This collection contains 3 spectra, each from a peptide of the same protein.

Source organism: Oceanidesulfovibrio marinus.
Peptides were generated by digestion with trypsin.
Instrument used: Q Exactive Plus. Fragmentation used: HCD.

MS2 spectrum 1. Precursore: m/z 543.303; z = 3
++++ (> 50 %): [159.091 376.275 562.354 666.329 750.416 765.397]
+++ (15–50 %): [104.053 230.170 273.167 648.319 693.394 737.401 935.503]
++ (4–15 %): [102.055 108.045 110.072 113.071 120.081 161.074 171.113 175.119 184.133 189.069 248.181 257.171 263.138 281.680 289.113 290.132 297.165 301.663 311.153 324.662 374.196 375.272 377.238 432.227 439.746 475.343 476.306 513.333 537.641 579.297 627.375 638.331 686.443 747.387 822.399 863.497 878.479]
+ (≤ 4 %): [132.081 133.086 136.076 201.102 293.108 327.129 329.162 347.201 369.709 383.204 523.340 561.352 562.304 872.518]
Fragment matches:
ion	m/z
immonium M	104.053
immonium F	120.081
immonium W	159.091
internal GM-CO	161.074
internal IG	171.113
internal GM	189.069
intact tag	230.170
y2-NH3++	273.167
y2++	281.680
y3++	347.201
y1	376.275
b2	432.227
y2	562.354
b3	579.297
a4	638.331
b4-H2O	648.319
b4	666.329
y3	693.394
a5	737.401
b5-H2O	747.387
y4	750.416
b5	765.397
y5	863.497
b6	878.479
b7	935.503
Assignment: (tmt)-SDFSVIGMWK(tmt)
Certainty: secure
Not ruled out: none in contention

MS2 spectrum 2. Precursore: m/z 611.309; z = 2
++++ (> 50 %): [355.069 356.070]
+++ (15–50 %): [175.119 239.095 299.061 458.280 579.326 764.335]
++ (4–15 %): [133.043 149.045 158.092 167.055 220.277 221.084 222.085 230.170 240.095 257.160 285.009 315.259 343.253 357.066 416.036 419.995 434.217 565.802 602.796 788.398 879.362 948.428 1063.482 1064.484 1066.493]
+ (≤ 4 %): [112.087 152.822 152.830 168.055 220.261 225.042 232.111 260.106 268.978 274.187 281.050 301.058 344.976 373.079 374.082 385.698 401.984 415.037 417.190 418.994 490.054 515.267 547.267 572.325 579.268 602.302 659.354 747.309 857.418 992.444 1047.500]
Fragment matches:
ion	m/z
immonium R-NH3	112.087
immonium C(cam)	133.043
y1-NH3	158.092
y1	175.119
intact tag	230.170
y2-NH3	257.160
y2	274.187
a1	315.259
b1	343.253
y3-NH3	417.190
y3	434.217
b2	458.280
b3	572.325
parent-H2O++	602.302
parent-NH3++	602.796
b4	659.354
y6-NH3	747.309
y6	764.335
b5	788.398
y7	879.362
b6	948.428
b7	1047.500
Assignment: (tmt)-IDNSEC(cam)VR
Certainty: secure
Not ruled out: none in contention

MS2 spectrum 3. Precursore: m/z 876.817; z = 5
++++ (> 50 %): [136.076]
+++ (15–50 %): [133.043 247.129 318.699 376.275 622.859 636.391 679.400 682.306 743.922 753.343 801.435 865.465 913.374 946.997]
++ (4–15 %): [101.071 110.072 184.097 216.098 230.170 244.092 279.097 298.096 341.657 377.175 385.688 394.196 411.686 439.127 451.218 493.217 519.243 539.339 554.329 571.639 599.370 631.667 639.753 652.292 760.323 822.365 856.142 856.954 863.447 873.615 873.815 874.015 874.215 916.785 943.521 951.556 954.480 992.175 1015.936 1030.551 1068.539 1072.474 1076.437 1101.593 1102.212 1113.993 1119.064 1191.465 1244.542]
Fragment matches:
ion	m/z
immonium Q	101.071
immonium H	110.072
immonium C(cam)	133.043
immonium Y	136.076
internal SQ	216.098
intact tag	230.170
internal NE	244.092
internal YD	279.097
internal C(cam)H	298.096
y3++	318.699
y1	376.275
internal C(cam)YD	439.127
b2	519.243
y2	539.339
y7++	554.329
y8++	622.859
y13+++	631.667
y3	636.391
y9++	679.400
b3	682.306
y10++	743.922
b4	753.343
y11++	801.435
y12-NH3++	856.954
y19+++	863.447
y12++	865.465
b5	913.374
y20+++	916.785
y13++	946.997
y6	951.556
y21+++	954.480
y22+++	992.175
b14++	1015.936
y15++	1068.539
b15++	1072.474
b6	1076.437
y25+++	1102.212
b16-H2O++	1113.993
y16++	1119.064
b7	1191.465
b18++	1244.542
Assignment: (tmt)-C(cam)EYAC(cam)YDSQLLC(cam)HTLTNEYQDELHRPAFPYK(tmt)
Certainty: secure
Not ruled out: none in contention

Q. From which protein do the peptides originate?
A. Dissimilatory-type sulfite reductase subunit alpha (dsrA, A0A6P1ZMT0).

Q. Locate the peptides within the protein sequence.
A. CEYACYDSQLLCHTLTNEYQDELHRPAFPYK (183-213), SDFSVIGMWK (232-241), IDNSECVR (298-305).

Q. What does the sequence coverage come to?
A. 11% of the protein: 49 of 437 residues.